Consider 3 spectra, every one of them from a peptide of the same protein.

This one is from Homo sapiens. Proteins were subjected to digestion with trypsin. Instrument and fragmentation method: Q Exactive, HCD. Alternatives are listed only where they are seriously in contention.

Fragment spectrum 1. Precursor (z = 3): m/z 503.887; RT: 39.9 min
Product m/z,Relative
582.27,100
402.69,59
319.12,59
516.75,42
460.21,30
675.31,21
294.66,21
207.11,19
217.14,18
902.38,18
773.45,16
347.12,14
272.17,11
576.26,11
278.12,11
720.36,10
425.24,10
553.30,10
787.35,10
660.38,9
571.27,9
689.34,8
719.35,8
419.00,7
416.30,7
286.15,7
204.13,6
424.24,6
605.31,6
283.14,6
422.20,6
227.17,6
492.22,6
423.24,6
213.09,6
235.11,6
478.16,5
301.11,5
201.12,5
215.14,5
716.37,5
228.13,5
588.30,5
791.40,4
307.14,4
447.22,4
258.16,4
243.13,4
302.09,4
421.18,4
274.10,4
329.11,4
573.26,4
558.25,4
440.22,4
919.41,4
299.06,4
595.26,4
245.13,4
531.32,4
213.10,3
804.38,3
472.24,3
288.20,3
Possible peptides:
- C[Carbamidomethyl]WMIDSEC[Carbamidomethyl]RPR	confident, 99%
Annotation:
272.17 → y2
588.30 → y4
294.66 → y4++
804.38 → y6
402.69 → y6++
919.41 → y7
460.21 → y7++
516.75 → y8++
582.27 → y9++
675.31 → y10++
347.12 → b2
478.16 → b3
571.27 → y4-NH3
787.35 → y6-NH3
902.38 → y7-NH3
573.26 → y9-H2O++
329.11 → b2-H2O
319.12 → a2
217.14 → internal MI-CO
245.13 → internal MI

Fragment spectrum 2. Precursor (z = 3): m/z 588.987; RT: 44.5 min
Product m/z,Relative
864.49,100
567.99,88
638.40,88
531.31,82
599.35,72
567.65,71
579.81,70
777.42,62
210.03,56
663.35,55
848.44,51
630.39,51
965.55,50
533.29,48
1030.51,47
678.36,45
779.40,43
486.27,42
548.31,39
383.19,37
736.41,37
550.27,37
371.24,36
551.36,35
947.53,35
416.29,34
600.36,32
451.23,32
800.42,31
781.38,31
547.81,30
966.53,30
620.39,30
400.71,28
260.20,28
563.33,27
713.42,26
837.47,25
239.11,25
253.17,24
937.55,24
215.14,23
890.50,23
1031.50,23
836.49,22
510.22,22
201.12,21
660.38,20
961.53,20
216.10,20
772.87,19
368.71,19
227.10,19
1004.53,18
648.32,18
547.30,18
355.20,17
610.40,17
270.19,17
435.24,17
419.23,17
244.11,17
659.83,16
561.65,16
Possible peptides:
- LRLPASPETHLDM[Oxidation]LR	confident, 99%
Annotation:
435.24 → y3
550.27 → y4
663.35 → y5
800.42 → y6
400.71 → y6++
451.23 → y7++
1030.51 → y8
270.19 → b2
551.36 → b5
638.40 → b6
864.49 → b8
965.55 → b9
371.24 → y3-CH4SO
486.27 → y4-CH4SO
736.41 → y6-CH4SO
419.23 → y7-CH4SO++
253.17 → b2-NH3
620.39 → b6-H2O
947.53 → b9-H2O
599.35 → b11-H2O++
937.55 → a9
567.65 → prec-CH4SO+++
567.99 → prec-CH4SO+++ isotope

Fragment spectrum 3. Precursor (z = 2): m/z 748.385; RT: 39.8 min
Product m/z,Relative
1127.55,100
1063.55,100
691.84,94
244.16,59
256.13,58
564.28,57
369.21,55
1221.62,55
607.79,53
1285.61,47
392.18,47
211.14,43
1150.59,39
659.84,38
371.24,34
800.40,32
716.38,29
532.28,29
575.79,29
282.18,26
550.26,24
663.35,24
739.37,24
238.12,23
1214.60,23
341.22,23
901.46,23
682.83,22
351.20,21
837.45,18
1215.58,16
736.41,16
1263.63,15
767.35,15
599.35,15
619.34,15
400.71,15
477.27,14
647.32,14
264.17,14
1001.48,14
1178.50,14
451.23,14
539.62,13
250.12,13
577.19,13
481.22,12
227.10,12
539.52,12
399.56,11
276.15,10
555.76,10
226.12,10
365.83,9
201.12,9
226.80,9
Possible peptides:
- LPASPETHLDM[Oxidation]LR	confident, 99%
Annotation:
550.26 → y4
663.35 → y5
800.40 → y6
400.71 → y6++
901.46 → y7
451.23 → y7++
1127.55 → y9
564.28 → y9++
1214.60 → y10
607.79 → y10++
1285.61 → y11
691.84 → y12++
211.14 → b2
282.18 → b3
369.21 → b4
371.24 → y3-CH4SO
599.35 → y5-CH4SO
736.41 → y6-CH4SO
837.45 → y7-CH4SO
1063.55 → y9-CH4SO
532.28 → y9-CH4SO++
555.76 → y9-NH3++
1150.59 → y10-CH4SO
575.79 → y10-CH4SO++
1221.62 → y11-CH4SO
659.84 → y12-CH4SO++
682.83 → y12-H2O++
264.17 → b3-H2O
351.20 → b4-H2O
341.22 → a4
716.38 → prec-CH4SO++
739.37 → prec-H2O++
227.10 → internal PE
238.12 → internal PAS-H2O
256.13 → internal PAS

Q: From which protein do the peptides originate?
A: Receptor tyrosine-protein kinase erbB-2 (ERBB2, P04626).

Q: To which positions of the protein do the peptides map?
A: LRLPASPETHLDMLR (33-47), LPASPETHLDMLR (35-47), CWMIDSECRPR (958-968).

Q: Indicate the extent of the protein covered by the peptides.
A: 2% of the sequence (26 out of 1255 residues).